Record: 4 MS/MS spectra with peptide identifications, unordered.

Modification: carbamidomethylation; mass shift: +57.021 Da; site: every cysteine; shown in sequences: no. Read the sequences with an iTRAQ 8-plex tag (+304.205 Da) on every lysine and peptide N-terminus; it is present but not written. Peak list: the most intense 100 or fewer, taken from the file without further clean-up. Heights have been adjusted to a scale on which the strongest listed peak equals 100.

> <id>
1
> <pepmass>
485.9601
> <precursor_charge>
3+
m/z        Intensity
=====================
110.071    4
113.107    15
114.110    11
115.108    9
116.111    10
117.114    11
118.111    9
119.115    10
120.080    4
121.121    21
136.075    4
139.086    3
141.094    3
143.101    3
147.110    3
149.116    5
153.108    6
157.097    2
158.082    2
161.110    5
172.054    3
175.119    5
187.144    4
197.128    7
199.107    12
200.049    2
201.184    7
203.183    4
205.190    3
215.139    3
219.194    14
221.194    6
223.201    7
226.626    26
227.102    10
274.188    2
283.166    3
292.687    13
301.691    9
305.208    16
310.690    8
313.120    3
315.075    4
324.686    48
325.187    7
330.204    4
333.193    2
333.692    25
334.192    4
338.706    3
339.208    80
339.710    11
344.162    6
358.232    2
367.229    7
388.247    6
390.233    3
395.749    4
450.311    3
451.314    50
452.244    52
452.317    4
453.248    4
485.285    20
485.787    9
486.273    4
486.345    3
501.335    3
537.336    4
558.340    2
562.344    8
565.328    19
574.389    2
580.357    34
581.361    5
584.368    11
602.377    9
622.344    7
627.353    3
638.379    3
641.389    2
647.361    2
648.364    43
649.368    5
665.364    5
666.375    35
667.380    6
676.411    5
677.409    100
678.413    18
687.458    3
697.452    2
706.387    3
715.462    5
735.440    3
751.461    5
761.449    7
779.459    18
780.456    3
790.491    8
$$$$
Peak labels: 113.107: tag reporter | 114.110: tag reporter | 115.108: tag reporter | 116.111: tag reporter | 117.114: tag reporter | 118.111: tag reporter | 119.115: tag reporter | 121.121: tag reporter | 187.144: int. LT-CO | 197.128: int. LT-H2O | 199.107: int. PE-CO | 215.139: int. LT | 227.102: int. PE | 305.208: whole tag | 330.204: y3-H2O 2+ | 339.208: y3 2+ | 339.710: y3 2+ isotope | 395.749: y4 2+ | 451.314: y1 | 452.244: b1 | 452.317: y1 isotope | 453.248: b1 isotope | 537.336: a2 | 562.344: y2-H2O | 565.328: b2 | 580.357: y2 | 581.361: y2 isotope | 602.377: b3-CH4SO | 638.379: a3 | 648.364: b3-H2O | 649.368: b3-H2O isotope | 666.375: b3 | 667.380: b3 isotope | 677.409: y3 | 678.413: y3 isotope | 715.462: b4-CH4SO | 751.461: a4 | 761.449: b4-H2O | 779.459: b4 | 780.456: b4 isotope | 790.491: y4
Possible peptides: {"M(+15.99)LTLPEK": "very strong"}
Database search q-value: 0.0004
Residues whose order the peaks leave open: none

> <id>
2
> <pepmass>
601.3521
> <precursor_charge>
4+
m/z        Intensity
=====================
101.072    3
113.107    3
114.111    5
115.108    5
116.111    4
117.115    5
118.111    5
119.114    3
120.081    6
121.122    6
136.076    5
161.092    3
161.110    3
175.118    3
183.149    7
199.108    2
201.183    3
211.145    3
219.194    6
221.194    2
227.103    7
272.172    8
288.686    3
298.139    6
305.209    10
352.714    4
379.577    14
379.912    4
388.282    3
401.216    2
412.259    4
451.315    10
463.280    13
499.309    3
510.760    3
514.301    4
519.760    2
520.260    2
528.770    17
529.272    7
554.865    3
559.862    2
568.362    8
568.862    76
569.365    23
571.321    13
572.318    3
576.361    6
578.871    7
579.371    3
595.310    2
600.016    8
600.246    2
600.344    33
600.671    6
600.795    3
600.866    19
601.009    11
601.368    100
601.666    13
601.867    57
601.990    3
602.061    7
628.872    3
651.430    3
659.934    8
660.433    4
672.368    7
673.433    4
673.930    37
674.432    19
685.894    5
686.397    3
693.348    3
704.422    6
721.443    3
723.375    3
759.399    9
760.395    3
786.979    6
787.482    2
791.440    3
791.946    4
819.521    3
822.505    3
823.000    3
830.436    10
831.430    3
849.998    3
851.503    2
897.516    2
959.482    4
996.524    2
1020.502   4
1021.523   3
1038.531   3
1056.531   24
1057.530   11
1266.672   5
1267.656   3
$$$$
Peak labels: 101.072: immonium Q | 113.107: tag reporter | 114.111: tag reporter | 115.108: tag reporter | 116.111: tag reporter | 117.115: tag reporter | 118.111: tag reporter | 119.114: tag reporter | 121.122: tag reporter | 175.118: y1 | 183.149: int. PL-CO | 199.108: int. PE-CO | 211.145: int. PL | 227.103: int. PE | 272.172: y2 | 298.139: int. PEA | 401.216: y3 | 463.280: b2 | 514.301: y4 | 519.760: y10-H2O 2+ | 520.260: y10-NH3 2+ | 528.770: y10 2+ | 529.272: y10 2+ isotope | 559.862: b5-H2O 2+ | 568.862: b5 2+ | 569.365: b5 2+ isotope | 571.321: y5 | 576.361: b3 | 595.310: int. PLPEAS | 672.368: y6 | 673.930: b7 2+ | 674.432: b7 2+ isotope | 704.422: b4 | 759.399: y7 | 786.979: b9 2+ | 787.482: b9 2+ isotope | 822.505: b10 2+ | 823.000: b10 2+ isotope | 830.436: y8 | 849.998: y13 2+ | 959.482: y9 | 1038.531: y10-H2O | 1056.531: y10 | 1057.530: y10 isotope | 1266.672: y12
Possible peptides: {"SALQKPLPEASTGLEPR": "very strong"}
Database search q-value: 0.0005
Residues whose order the peaks leave open: S1-A2, P6-L7

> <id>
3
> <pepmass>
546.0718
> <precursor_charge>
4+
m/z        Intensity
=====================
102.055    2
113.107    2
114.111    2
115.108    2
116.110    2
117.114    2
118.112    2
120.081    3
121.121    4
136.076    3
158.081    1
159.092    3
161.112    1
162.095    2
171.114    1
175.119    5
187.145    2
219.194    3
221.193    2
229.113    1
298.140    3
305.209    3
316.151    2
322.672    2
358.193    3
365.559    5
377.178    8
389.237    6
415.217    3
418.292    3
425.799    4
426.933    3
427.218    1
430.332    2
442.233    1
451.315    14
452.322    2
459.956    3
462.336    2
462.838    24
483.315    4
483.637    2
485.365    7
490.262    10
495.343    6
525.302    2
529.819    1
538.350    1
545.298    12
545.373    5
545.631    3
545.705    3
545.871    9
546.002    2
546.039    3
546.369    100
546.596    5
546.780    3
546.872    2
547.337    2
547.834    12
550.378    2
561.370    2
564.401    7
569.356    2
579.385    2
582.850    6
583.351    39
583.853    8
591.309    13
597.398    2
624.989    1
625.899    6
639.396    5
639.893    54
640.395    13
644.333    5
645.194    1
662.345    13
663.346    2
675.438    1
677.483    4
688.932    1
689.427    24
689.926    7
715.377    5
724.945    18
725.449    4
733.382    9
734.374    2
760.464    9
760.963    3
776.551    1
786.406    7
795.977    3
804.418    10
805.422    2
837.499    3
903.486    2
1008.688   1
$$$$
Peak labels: 102.055: immonium E | 113.107: tag reporter | 114.111: tag reporter | 115.108: tag reporter | 116.110: tag reporter | 117.114: tag reporter | 118.112: tag reporter | 121.121: tag reporter | 171.114: int. VA | 175.119: y1 | 298.140: int. LSD-H2O | 305.209: whole tag | 316.151: int. LSD | 322.672: y6-H2O 2+ | 358.193: y7-H2O 2+ | 377.178: y3 | 418.292: b1 | 425.799: b2 2+ | 483.315: b3 2+ | 490.262: y4 | 547.834: b4 2+ | 583.351: b5 2+ | 583.853: b5 2+ isotope | 591.309: y5 | 639.893: b6 2+ | 640.395: b6 2+ isotope | 644.333: y6-H2O | 662.345: y6 | 663.346: y6 isotope | 689.427: b7 2+ | 689.926: b7 2+ isotope | 715.377: y7-H2O | 724.945: b8 2+ | 725.449: b8 2+ isotope | 733.382: y7 | 760.464: b9 2+ | 760.963: b9 2+ isotope | 786.406: y8-H2O | 795.977: b10 2+ | 804.418: y8 | 805.422: y8 isotope | 837.499: b11-H2O 2+ | 903.486: y9
Possible peptides: {"IKDEALVAAATLSDR": "very strong"}
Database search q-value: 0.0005
Residues whose order the peaks leave open: S13-D14

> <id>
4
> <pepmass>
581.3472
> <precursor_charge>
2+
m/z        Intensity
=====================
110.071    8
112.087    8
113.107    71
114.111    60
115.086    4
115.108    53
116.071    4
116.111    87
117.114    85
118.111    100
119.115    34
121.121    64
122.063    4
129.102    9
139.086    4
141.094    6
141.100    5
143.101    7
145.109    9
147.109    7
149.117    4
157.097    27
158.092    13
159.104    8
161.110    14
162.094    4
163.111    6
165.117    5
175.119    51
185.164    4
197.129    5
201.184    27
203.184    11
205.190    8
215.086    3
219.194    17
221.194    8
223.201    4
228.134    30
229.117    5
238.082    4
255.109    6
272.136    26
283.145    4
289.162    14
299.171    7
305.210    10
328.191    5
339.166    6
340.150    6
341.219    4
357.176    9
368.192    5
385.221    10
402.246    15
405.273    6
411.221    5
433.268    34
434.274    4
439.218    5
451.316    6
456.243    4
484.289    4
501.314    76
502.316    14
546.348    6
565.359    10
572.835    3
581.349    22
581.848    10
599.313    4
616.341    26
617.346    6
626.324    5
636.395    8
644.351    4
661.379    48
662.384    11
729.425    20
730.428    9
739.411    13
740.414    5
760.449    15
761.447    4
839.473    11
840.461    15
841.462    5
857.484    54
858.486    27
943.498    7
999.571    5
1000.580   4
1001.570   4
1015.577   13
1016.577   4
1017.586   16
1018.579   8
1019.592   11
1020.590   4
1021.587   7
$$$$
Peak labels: 112.087: immonium R-NH3 | 113.107: tag reporter | 114.111: tag reporter | 115.108: tag reporter | 116.111: tag reporter | 117.114: tag reporter | 118.111: tag reporter | 119.115: tag reporter | 121.121: tag reporter | 158.092: y1-NH3 | 175.119: y1 | 272.136: y2-NH3 | 289.162: y2 | 305.210: whole tag | 385.221: y3-NH3 | 402.246: y3 | 405.273: a1 | 433.268: b1 | 434.274: b1 isotope | 484.289: y4-NH3 | 501.314: y4 | 502.316: y4 isotope | 572.835: parent-NH3 2+ | 581.349: parent 2+ | 581.848: parent 2+ isotope | 599.313: y5-NH3 | 616.341: y5 | 617.346: y5 isotope | 644.351: b3-NH3 | 661.379: b3 | 662.384: b3 isotope | 729.425: y6 | 730.428: y6 isotope | 760.449: b4 | 761.447: b4 isotope
Possible peptides: {"QLDVLNR": "very strong"}
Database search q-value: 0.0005
Residues whose order the peaks leave open: none

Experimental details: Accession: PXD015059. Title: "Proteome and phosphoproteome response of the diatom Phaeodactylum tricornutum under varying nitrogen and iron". Material from Phaeodactylum tricornutum was analysed. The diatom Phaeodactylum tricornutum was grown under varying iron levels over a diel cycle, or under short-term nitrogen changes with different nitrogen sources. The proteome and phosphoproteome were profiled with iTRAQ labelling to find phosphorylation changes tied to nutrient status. Digest: trypsin. Instrument | LTQ Orbitrap Velos.